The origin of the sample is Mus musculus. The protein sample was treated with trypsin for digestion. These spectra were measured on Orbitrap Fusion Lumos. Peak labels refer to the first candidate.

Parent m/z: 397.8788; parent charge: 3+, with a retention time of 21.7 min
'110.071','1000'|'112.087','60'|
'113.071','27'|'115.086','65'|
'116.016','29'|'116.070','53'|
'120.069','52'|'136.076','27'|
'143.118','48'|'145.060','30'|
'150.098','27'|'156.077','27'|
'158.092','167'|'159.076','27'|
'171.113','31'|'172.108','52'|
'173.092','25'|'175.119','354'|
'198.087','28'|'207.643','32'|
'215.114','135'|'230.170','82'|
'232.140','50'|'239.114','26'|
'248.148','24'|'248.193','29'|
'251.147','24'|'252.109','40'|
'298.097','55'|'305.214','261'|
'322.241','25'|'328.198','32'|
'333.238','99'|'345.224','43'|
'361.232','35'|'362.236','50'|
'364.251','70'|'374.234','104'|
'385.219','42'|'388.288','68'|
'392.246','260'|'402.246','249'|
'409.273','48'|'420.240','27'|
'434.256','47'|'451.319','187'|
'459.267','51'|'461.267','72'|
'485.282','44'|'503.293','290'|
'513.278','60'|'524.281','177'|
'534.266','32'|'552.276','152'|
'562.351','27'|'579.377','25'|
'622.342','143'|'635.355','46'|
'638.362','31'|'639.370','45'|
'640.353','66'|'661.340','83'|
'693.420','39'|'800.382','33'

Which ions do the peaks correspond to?
110.071 (Imm-H) | 112.087 (Imm-R-NH3) | 143.118 (int GL-CO) | 158.092 (y1-NH3+) | 159.076 (int TG) | 171.113 (int GL) | 175.119 (y1+) | 215.114 (y2-NH3+) | 232.140 (y2+) | 239.114 (int HT) | 298.097 (int C(cam)H) | 305.214 (tag ion) | 328.198 (y3-NH3+) | 345.224 (y3+) | 364.251 (a1+) | 385.219 (y4-NH3+) | 392.246 (b1+) | 402.246 (y4+) | 485.282 (y5-H2O+) | 503.293 (y5+) | 524.281 (a2+) | 534.266 (b2-H2O+) | 552.276 (b2+) | 622.342 (y6-H2O+) | 640.353 (y6+) | 661.340 (a3+) | 800.382 (y7+)

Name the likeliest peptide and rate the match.
(tmtpro)-SC(cam)HTGLGR [probable]; or (tmtpro)-SC(cam)HTGIGR [outside chance]

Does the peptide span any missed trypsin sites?
It has none.

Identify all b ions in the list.
b1 and b2.